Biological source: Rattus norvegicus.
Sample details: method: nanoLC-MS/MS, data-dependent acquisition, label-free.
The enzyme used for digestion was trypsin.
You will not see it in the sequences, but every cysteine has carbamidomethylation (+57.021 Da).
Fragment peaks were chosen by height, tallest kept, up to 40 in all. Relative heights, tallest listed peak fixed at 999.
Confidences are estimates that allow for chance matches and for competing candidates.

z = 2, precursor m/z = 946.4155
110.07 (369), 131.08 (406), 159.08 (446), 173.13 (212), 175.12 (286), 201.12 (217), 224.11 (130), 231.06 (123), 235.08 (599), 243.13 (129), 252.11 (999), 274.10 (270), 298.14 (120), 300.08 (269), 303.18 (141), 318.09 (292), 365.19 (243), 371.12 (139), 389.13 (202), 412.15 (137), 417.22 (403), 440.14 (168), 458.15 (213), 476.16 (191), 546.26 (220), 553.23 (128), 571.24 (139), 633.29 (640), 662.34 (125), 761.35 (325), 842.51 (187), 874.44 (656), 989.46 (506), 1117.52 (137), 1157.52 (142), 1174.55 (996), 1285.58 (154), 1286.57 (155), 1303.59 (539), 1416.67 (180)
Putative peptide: SADDSLEGQDLQSENQR
Confidence: 99%
Monoisotopic mass: 1890.8191 Da
Mass error: -1.4 ppm
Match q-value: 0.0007
From protein: Lipoprotein(a) like 2, pseudogene (Lpal2, D3ZVB6)
Residues: 88-104
Residues the ladder does not order: S1-A2
Peak identities: y1 at 175.12, y2 at 303.18, y3 at 417.22, y4 at 546.26, y5 at 633.29, y6 at 761.35, y7 at 874.44, y8 at 989.46, y9 at 1117.52, y10 at 1174.55, y11 at 1303.59, y12 at 1416.67, b2 at 159.08, b3 at 274.10, b4 at 389.13, b5 at 476.16, y10-NH3 at 1157.52, y11-H2O at 1285.58, y11-NH3 at 1286.57, b4-H2O at 371.12, b5-H2O at 458.15, b6-H2O at 571.24, a2 at 131.08, internal SL-CO at 173.13, internal SL at 201.12, internal DD at 231.06, internal LE at 243.13, internal DDS-H2O at 300.08, internal DDS at 318.09